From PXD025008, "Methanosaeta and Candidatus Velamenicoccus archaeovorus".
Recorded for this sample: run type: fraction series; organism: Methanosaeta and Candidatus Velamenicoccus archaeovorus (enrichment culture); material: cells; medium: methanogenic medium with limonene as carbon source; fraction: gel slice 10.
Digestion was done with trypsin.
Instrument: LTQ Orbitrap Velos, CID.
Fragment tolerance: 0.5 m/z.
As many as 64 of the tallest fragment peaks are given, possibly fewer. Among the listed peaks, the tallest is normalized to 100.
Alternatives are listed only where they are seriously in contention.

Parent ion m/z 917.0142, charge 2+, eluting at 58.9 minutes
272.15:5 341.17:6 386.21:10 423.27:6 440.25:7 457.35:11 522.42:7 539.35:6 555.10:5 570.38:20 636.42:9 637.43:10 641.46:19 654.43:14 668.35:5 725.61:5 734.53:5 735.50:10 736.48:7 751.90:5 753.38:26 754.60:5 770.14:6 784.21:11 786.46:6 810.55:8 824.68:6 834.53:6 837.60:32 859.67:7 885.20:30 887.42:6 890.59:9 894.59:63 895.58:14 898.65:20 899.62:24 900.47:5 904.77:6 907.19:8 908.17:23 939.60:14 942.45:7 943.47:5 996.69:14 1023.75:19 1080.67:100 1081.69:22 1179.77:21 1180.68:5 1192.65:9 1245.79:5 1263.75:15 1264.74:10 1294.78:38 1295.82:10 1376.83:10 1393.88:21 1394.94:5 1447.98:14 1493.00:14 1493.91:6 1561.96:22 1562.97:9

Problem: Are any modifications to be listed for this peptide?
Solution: Negative.

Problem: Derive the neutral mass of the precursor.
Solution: 1832.014 Da [(m/z − 1.00728) × 2].

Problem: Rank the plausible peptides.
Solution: {"QLVVVDVGEGPVALANPR": "99%"}

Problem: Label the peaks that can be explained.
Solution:
ion	m/z
y2	272.15
b3	341.17
y3	386.21
b4-NH3	423.27
y4	457.35
b5-NH3	522.42
b5	539.35
y5	570.38
b6-H2O	636.42
b6-NH3	637.43
y6	641.46
b6	654.43
a7	725.61
b7-H2O	735.50
b8	810.55
y8	837.60
y9	894.59
y9 M+1	895.58
p-H2O++	908.17
b9	939.60
b10	996.69
y10	1023.75
y11	1080.67
y11 M+1	1081.69
y12	1179.77
y12 M+1	1180.68
b12	1192.65
b13-H2O	1245.79
b13	1263.75
b13 M+1	1264.74
y13	1294.78
y13 M+1	1295.82
b14	1376.83
y14	1393.88
y14 M+1	1394.94
b15	1447.98
y15	1493.00
y15 M+1	1493.91
b16	1561.96
b16 M+1	1562.97

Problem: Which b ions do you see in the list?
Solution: b3, b5, b6, b8, b9, b10, b12, b13, b14, b15 and b16.

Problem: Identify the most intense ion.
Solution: For m/z 1080.67, the assignment is y11: the last 11 residues (GEGPVALANPR), charge 1+.